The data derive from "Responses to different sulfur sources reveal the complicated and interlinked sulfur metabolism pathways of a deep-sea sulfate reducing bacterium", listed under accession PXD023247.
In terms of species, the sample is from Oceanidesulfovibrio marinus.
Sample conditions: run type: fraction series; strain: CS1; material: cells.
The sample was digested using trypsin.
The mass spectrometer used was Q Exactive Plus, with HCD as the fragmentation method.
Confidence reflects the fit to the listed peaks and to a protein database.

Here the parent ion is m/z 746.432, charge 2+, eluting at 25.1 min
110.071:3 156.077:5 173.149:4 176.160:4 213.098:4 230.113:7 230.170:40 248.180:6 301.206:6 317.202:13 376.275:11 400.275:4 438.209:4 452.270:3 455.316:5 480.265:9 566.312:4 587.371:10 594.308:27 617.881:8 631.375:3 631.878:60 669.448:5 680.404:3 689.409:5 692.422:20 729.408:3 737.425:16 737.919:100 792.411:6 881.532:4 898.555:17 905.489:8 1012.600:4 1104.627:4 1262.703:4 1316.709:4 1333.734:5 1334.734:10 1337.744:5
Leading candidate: [+229.1629]-SYNPTIK[+229.1629]PN
Confidence: confident
Mods: a TMT 6/10/11-plex tag on the N-terminus and a TMT 6/10/11-plex tag on K7
Matched intensity: 74%
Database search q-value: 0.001
Neutral mass: 1490.849 Da
Cleavage: one end was not made by the enzyme
Residues the ladder does not order: P4-T5
Labelled peaks:
y2 230.113
intact tag 230.170
b1 317.202
a2 452.270
internal K[+229.1629]P 455.316
b2 480.265
a3 566.312
y3 587.371
b3 594.308
b7++ 631.878
internal PTIK[+229.1629] 669.448
b8++ 680.404
parent-H2O++ 737.425
parent-NH3++ 737.919
b5 792.411
y6-NH3 881.532
y6 898.555
b6 905.489
y7 1012.600